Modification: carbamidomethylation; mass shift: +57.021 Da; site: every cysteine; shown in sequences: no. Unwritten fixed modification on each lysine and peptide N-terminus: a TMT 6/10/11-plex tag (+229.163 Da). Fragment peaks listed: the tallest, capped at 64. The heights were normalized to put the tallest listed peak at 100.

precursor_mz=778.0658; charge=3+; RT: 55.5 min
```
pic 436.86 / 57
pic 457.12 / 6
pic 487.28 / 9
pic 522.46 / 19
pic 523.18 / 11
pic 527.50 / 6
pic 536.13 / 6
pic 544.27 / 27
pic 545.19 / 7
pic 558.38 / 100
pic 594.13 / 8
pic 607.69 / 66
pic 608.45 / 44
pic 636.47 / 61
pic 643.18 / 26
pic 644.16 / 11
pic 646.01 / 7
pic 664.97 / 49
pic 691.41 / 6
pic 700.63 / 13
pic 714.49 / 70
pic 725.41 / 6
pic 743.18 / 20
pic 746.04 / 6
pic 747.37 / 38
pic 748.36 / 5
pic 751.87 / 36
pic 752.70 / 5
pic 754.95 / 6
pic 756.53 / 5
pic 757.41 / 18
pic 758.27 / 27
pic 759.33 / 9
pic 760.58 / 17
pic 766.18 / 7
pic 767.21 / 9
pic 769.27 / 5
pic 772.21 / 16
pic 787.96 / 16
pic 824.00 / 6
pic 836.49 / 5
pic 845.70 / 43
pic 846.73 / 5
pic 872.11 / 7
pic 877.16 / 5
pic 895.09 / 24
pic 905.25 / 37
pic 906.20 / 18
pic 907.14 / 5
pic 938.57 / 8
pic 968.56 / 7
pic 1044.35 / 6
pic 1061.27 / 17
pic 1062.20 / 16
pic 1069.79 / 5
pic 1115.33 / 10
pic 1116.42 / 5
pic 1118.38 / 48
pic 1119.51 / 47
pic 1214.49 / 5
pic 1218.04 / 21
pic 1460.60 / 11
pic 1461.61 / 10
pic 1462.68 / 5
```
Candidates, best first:
  RGTGGVDTAAVGGVFDVSNAD[Dehydrated]R (confidence 70%)
  RGTGGVDTAAVGGVFDVS[Dehydrated]NADR (confidence 15%)
Localization is not certain.
Taxon: Mus musculus
Neutral mass: 2331.176 Da
Ion assignments, taking the likeliest candidate:
y4+: 457.12
y6+: 643.18
y7+: 758.27
y8+: 905.25
y10+: 1061.27
y11+: 1118.38
y15+: 1460.60
b6+: 757.41
b7++: 436.86
b8++: 487.28
b9++: 523.18
b10+: 1115.33
b10++: 558.38
b11+: 1214.49
b11++: 607.69
b12++: 636.47
b13++: 664.97
b14++: 714.49
b15++: 787.96
b16++: 845.70
b18++: 938.57
b16-H2O++: 836.49
y5+ or b3+: 544.27
y19++ or b17++: 895.09
p-H2O+++: 772.21
y6+ isotope: 644.16
y7+ isotope: 759.33
y8+ isotope: 906.20
b10+ isotope: 1116.42
y15+ isotope: 1461.61

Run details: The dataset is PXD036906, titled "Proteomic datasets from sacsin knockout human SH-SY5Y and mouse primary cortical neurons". Source organism: Mus musculus. Proteolysis was carried out with trypsin. Spectra were acquired by CID fragmentation. Fragment tolerance: 0.5 m/z.